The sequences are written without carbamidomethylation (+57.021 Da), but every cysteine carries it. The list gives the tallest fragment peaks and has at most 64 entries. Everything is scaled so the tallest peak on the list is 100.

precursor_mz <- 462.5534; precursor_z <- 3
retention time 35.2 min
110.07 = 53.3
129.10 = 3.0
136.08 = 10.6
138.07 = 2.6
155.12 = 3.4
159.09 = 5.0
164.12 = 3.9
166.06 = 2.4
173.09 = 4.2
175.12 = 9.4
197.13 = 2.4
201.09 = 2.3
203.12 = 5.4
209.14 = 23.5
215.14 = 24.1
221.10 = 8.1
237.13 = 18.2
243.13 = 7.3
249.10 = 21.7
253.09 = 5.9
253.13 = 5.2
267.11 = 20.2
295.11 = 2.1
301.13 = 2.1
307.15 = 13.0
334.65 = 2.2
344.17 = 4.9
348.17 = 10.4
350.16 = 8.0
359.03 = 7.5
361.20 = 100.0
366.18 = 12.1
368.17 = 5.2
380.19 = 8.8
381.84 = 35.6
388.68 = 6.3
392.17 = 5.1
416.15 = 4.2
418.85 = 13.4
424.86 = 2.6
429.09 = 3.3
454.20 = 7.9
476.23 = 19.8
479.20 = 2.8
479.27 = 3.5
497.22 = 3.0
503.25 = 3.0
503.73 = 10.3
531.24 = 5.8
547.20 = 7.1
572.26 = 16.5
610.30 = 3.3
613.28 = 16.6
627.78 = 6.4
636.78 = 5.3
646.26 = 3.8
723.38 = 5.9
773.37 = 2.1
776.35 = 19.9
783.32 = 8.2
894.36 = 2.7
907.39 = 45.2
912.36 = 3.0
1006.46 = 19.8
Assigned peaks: 175.12: y(1) +R | 361.20: y(2) +W | 476.23: y(3) +D | 613.28: y(4) +H | 307.15: y(4)++ | 776.35: y(5) +Y | 388.68: y(5)++ | 907.39: y(6) +M | 454.20: y(6)++ | 1006.46: y(7) +V | 503.73: y(7)++ | 572.26: y(8)++ +H | 381.84: y(8)+++ | 636.78: y(9)++ +E | 424.86: y(9)+++ | 243.13: b(2) +IE | 380.19: b(3) +H | 479.27: b(4) +V | 610.30: b(5) +M | 773.37: b(6) +Y | 344.17: y(2)-NH3 | 627.78: y(9)-H2O++ | 215.14: a(2) | 209.14: int. HV-CO | 237.13: int. HV | 249.10: int. EH-H2O | 253.09: int. HD | 267.11: int. EH | 301.13: int. YH | 348.17: int. EHV-H2O | 366.18: int. EHV | 368.17: int. HVM | 416.15: int. YHD | 497.22: int. EHVM | 531.24: int. HVMY | 547.20: int. MYHD | 110.07: immonium H | 136.08: immonium Y | 159.09: immonium W
Assignment: IEHVMYHDWR - very high, 99%
Formula: C63H88N18O16S; Calculated monoisotopic mass: 1384.6346 Da; Mass error: +2.7 ppm; Explained intensity: 84%; Backbone bonds with an ion: 9 of 9; From protein: Small ribosomal subunit protein mS34 (MRPS34, P82930); Measured neutral mass: 1384.638 Da; Stretches of unproven order: none

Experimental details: The sample was prepared from Homo sapiens. Fragmentation by HCD.